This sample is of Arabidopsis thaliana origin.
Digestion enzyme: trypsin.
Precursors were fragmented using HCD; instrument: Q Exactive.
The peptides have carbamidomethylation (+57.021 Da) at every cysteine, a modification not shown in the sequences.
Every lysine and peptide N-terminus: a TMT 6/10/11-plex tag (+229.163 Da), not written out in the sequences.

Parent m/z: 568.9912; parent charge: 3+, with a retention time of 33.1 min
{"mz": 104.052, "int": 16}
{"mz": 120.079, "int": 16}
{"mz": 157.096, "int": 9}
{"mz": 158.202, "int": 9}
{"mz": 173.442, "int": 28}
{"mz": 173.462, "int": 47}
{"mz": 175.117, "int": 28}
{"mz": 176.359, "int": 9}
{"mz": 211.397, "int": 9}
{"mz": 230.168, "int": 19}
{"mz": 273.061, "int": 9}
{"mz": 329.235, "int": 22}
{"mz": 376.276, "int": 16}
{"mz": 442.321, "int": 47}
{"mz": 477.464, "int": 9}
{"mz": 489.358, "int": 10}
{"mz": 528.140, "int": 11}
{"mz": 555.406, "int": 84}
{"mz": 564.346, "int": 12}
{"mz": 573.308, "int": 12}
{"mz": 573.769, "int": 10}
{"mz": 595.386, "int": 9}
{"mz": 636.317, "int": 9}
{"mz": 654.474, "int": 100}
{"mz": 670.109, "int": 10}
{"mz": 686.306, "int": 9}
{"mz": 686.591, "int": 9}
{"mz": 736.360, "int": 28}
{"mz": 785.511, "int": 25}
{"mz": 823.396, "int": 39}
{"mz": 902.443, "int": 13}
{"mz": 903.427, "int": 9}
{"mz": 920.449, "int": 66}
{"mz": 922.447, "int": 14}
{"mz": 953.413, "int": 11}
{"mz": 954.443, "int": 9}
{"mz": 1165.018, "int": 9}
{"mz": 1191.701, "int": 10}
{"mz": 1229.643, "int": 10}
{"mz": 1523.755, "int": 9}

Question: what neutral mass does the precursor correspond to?
1703.952 Da, obtained as 3 × (m/z − 1.00728).

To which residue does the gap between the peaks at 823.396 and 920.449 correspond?
Here the gap is 97.053, a match for proline (P) with its residue mass of 97.053.

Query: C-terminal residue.
Arginine, R.

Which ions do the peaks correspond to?
- 175.117: y(1) +R
- 736.360: y(6)
- 823.396: y(7) +S
- 920.449: y(8) +P
- 329.235: b(1) +V
- 442.321: b(2) +I
- 555.406: b(3) +L
- 654.474: b(4) +V
- 785.511: b(5) +M
- 902.443: y(8)-H2O
- 903.427: y(8)-NH3
- 104.052: immonium M
- 230.168: cleaved tag

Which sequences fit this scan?
VILVMPSTMSLER (confidence 99%)

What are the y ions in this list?
y1, y6, y7 and y8.

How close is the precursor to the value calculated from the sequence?
Computed m/z 568.9912, giving 0.0 ppm error.

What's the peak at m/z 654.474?
At m/z 654.474: b(4), corresponding to the first 4 residues (VILV), charge 1+.